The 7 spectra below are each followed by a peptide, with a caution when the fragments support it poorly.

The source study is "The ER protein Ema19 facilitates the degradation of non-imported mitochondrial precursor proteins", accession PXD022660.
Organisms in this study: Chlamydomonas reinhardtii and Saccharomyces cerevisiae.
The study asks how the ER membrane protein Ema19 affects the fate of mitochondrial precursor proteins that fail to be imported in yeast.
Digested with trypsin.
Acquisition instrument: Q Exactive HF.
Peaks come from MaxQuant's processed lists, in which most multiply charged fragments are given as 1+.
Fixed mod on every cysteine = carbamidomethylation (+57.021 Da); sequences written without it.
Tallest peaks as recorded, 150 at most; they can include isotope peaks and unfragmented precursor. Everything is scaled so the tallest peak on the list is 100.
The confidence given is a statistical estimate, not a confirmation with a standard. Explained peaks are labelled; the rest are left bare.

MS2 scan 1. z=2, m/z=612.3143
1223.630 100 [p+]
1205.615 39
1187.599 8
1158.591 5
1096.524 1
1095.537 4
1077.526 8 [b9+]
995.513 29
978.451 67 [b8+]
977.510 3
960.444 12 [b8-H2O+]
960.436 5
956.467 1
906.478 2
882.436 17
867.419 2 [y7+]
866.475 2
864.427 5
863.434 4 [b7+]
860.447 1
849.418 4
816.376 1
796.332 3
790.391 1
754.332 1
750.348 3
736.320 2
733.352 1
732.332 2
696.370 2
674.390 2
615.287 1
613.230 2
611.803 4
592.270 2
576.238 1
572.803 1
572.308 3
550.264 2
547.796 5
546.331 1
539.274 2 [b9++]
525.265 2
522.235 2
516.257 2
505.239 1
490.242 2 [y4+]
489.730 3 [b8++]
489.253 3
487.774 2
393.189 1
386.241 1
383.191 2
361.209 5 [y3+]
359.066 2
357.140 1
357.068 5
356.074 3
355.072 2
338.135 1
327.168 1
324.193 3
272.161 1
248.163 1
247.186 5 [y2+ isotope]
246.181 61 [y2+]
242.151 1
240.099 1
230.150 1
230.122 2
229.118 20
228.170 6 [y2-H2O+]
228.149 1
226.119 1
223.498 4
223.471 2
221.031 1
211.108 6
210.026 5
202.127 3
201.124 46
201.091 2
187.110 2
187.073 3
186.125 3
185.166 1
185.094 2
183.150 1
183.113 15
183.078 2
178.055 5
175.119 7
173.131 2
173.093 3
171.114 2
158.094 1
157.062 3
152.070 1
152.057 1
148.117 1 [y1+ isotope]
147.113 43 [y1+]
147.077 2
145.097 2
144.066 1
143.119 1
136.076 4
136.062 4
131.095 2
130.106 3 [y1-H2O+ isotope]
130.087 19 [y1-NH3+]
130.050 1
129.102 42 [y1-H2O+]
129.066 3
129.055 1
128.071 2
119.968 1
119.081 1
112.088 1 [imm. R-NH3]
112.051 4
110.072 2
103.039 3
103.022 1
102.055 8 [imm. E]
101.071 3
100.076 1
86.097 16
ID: VRTTFEEDVK
Match confidence: 0.35

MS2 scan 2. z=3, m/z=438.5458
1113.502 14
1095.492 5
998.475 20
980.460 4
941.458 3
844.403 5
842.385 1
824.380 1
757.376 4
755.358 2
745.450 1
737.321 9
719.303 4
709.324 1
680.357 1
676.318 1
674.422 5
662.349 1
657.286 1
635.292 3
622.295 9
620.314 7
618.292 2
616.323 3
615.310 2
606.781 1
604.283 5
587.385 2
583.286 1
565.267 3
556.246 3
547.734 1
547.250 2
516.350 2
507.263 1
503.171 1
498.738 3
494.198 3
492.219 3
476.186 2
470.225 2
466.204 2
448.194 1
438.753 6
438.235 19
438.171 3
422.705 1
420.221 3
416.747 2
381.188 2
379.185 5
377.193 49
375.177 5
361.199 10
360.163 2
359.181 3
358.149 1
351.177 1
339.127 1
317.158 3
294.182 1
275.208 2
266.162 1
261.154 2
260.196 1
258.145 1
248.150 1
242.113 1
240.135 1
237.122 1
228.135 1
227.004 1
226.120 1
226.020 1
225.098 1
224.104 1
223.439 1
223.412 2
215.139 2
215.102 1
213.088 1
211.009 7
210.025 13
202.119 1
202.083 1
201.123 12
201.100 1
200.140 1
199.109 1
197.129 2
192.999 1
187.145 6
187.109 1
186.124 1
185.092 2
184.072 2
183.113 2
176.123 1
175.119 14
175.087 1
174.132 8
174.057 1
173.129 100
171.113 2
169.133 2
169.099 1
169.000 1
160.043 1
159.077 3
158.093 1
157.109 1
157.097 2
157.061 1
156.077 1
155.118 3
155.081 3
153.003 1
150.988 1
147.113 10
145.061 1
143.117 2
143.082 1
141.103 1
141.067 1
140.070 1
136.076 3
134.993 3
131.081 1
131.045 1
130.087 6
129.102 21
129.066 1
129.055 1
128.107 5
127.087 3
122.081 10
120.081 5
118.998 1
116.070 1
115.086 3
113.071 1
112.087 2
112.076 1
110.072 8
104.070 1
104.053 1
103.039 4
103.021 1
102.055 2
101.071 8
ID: unassigned

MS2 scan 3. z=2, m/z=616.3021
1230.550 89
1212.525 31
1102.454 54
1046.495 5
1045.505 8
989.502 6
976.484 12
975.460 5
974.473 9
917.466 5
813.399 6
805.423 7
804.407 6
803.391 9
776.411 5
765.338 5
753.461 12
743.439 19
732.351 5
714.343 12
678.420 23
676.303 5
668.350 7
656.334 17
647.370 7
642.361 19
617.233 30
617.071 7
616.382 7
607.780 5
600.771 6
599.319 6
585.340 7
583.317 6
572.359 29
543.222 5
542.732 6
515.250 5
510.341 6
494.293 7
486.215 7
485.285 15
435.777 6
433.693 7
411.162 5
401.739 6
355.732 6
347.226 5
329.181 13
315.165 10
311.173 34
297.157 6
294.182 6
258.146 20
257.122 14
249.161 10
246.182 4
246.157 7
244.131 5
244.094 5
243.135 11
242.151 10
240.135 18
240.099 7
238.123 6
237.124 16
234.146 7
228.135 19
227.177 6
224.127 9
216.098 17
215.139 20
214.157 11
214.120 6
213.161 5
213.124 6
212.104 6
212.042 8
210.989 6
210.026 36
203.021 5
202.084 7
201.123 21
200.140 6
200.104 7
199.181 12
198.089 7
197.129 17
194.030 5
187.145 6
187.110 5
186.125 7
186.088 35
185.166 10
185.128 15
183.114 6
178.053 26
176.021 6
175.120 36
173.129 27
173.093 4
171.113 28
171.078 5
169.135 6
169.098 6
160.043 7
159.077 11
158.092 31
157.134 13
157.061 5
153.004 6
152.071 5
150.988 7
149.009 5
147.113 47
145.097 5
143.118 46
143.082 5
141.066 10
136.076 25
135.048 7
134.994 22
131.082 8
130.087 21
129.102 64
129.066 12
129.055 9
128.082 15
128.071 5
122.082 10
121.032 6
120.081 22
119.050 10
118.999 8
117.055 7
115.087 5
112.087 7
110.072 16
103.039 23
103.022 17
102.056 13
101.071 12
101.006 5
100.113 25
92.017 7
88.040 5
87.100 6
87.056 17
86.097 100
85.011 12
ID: unidentified

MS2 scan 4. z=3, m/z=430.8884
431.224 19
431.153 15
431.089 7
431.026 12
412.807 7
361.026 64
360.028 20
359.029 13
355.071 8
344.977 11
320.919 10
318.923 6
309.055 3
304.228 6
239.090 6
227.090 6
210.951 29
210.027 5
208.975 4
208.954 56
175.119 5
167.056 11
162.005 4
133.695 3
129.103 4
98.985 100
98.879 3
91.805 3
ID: unknown

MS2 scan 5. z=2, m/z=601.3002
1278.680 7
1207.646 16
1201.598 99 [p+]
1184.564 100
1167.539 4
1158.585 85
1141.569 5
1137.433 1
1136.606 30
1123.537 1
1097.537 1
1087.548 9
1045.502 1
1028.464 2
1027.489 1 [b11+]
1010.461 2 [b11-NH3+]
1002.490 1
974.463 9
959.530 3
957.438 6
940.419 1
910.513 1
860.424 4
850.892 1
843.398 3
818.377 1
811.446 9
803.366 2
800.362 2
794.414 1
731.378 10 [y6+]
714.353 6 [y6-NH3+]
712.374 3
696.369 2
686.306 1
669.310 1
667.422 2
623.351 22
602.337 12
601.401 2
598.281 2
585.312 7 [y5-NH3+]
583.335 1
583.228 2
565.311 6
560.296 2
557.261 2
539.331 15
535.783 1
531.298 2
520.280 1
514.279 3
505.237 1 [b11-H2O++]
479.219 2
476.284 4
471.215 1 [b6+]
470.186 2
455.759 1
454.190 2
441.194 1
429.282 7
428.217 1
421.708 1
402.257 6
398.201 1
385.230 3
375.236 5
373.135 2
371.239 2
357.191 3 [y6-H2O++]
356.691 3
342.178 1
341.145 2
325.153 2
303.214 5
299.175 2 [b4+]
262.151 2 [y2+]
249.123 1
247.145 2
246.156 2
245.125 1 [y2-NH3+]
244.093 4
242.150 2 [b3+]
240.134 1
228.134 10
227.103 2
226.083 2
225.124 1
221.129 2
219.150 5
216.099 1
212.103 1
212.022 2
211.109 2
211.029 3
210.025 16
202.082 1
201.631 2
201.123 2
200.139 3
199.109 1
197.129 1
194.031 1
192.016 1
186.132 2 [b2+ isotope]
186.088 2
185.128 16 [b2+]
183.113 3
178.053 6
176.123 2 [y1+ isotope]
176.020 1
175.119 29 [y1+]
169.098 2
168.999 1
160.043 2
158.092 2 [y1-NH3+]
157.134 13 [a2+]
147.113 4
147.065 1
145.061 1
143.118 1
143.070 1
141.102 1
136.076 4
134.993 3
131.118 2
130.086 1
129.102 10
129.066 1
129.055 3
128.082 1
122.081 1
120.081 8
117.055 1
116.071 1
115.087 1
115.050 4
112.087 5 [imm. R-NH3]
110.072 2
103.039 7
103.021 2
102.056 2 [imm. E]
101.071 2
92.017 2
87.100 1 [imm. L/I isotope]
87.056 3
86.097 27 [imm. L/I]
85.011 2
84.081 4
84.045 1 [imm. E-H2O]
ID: LAGGDGERPSSR
Match confidence: 0.45

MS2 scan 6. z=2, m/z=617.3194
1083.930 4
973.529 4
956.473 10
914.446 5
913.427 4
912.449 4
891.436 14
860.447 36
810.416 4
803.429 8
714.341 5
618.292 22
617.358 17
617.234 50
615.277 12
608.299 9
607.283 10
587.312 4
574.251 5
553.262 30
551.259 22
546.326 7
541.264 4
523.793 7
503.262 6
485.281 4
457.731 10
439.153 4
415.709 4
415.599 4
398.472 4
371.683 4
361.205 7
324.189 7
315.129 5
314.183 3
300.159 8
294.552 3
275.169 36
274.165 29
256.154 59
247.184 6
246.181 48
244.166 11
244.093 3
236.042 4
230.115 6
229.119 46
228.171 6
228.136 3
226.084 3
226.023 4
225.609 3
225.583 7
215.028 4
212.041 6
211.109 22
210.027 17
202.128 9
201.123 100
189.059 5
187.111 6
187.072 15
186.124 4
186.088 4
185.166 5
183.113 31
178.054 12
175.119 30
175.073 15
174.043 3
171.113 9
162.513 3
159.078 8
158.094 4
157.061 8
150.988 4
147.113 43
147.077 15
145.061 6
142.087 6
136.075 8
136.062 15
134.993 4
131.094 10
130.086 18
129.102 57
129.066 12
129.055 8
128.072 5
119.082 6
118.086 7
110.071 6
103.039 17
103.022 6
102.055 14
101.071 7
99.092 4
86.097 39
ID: unknown

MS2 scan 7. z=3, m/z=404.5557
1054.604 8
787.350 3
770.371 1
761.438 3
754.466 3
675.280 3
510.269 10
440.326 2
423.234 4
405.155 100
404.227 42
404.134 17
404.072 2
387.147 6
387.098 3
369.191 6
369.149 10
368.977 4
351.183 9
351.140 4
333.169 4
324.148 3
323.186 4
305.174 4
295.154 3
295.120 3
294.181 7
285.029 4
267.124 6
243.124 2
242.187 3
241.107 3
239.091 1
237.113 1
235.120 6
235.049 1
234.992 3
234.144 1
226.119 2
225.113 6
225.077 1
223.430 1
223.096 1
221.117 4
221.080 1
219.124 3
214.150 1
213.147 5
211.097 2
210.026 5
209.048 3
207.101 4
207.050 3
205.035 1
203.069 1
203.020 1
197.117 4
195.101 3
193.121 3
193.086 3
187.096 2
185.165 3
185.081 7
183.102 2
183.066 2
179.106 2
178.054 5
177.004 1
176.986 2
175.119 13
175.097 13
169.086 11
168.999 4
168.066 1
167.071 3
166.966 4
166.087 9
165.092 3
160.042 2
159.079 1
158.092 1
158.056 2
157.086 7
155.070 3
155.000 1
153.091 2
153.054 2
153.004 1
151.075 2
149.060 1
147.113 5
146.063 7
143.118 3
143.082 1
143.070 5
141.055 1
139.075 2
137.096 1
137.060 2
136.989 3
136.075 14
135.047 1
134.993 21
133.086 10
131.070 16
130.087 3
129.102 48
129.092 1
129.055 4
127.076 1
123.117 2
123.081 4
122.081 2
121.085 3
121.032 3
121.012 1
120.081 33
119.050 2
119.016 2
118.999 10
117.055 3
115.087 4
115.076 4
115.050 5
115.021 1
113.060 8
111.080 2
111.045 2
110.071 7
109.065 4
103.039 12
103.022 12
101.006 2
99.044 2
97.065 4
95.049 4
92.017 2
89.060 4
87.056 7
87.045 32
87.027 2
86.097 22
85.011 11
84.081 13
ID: unassigned